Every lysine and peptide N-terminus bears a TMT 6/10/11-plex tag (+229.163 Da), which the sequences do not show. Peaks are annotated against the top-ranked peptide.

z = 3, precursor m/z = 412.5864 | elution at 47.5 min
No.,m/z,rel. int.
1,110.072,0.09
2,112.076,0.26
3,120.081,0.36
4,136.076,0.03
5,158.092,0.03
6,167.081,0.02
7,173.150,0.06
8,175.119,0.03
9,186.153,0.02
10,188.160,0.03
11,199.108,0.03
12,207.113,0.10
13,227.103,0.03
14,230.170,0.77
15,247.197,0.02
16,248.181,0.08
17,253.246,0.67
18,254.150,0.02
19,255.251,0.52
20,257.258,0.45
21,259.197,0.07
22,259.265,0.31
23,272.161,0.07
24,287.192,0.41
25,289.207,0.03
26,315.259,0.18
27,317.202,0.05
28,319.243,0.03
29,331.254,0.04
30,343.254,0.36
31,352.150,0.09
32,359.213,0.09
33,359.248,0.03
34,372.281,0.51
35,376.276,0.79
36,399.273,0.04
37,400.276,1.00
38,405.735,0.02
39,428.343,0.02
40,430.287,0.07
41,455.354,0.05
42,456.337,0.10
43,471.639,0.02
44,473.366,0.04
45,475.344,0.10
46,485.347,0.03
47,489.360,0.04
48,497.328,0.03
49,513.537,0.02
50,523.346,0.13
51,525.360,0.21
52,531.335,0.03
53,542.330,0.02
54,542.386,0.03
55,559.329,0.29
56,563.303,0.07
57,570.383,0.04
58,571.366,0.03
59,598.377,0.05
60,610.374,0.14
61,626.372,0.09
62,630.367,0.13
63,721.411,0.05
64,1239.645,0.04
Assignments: 376.276 -> y(1)+ +K | 523.346 -> y(2)+ +F | 610.374 -> y(3)+ +S | 287.192 -> b(1)+ +G | 400.276 -> b(2)+ +I | 497.328 -> b(3)+ +P | 626.372 -> b(4)+ +E | 359.248 -> y(1)-NH3+ | 721.411 -> y(4)-H2O+ | 259.197 -> a(1)+ | 372.281 -> a(2)+ | 598.377 -> a(4)+ | 120.081 -> imm. F | 230.170 -> cleaved tag
Call: GIPESFK [99%]
Formula: C52[13C]8H96N10[15N]2O15
Calculated monoisotopic mass: 1234.7327 Da
Precursor error: +3.8 ppm
Matched intensity: 46%
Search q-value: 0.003
Source protein: Stress-response A/B barrel domain-containing protein (KIW84_040625, A0A9D4X7K7)
Protein positions: 182-188
Neutral mass: 1234.737 Da

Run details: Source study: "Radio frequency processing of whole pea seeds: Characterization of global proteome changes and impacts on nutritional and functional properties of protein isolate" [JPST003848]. The sample was prepared from Lathyrus oleraceus subsp. oleraceus. Recorded for this sample: material: seed protein isolate. Protease for the digest: trypsin. Acquisition instrument: Q Exactive.